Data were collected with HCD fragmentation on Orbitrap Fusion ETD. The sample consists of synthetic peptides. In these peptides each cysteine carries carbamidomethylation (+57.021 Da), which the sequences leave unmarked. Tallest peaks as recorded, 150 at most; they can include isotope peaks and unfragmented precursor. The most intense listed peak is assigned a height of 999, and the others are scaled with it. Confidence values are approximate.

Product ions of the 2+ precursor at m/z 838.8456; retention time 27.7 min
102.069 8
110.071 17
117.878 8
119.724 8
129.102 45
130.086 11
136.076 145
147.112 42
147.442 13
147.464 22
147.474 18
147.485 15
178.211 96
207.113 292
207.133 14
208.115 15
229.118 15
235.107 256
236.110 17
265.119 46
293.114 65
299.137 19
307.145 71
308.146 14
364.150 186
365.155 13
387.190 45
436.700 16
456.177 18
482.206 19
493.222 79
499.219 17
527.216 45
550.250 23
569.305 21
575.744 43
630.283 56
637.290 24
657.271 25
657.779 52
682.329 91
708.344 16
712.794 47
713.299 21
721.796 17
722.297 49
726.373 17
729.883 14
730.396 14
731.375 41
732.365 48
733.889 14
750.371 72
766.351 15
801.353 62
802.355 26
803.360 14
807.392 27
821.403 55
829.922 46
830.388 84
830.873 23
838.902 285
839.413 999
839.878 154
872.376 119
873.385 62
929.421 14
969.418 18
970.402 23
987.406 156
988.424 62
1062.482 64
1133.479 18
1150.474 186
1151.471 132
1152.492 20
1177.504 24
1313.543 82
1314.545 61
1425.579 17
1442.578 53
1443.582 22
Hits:
* AYEYYDAGNHWCK (confidence 99%)
Modifications: only the fixed ones; Elemental formula: C76H97N19O23S; Precursor error: +2.4 ppm; Share of listed intensity explained: 51%; Cleavages seen: 10 of 12; Order taken from the database: A1-Y2, G8-N9
Peak assignments: y1 (147.11); y2 (307.15); y3 (493.22); y4 (630.28); y6 (801.35); y7 (872.38); y7++ (436.70); y8 (987.41); y9 (1150.47); y9++ (575.74); y10 (1313.54); y10++ (657.27); y11 (1442.58); y11++ (721.80); b2 (235.11); b3 (364.15); b4 (527.22); y1-H2O (129.10); y1-NH3 (130.09); y8-H2O (969.42); y8-NH3 (970.40); y11-NH3 (1425.58); y11-H2O++ (712.79); a2 (207.11); a4 (499.22); int YE-CO (265.12); int YE (293.11); int YEY (456.18); immonium H (110.07); immonium Y (136.08); a2 M+1 (208.12); b2 M+1 (236.11); y2 M+1 (308.15); b3 M+1 (365.16); y11-H2O++ M+1 (713.30); y6 M+1 (802.36); y6 M+2 (803.36); y7 M+1 (873.39); y8 M+1 (988.42); y9 M+1 (1151.47); y9 M+2 (1152.49); y10 M+1 (1314.55); y11 M+1 (1443.58)